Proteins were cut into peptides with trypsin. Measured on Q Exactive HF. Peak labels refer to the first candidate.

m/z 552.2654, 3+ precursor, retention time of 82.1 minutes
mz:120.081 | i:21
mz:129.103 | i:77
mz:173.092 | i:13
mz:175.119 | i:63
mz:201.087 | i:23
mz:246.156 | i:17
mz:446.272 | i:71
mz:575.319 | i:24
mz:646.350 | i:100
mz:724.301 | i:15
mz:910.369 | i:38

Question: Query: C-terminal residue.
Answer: It is arginine (R).

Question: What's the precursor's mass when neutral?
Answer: 1653.774 Da. Working: subtract the proton mass 1.00728 from the m/z, then multiply by 3.

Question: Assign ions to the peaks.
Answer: 175.119 y1+; 246.156 y2+; 446.272 y4+; 575.319 y5+; 646.350 y6+; 724.301 b6+; 910.369 b8+; 173.092 internal AE-CO; 201.087 internal AE

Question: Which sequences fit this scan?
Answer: {"DGWHDLEGVAETVAR": "confident"}

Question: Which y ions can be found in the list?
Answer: y1, y2, y4, y5 and y6.

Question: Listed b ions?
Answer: b6 and b8.

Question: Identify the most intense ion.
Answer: m/z 646.350: y6+, the last 6 residues (AETVAR), charge 1+.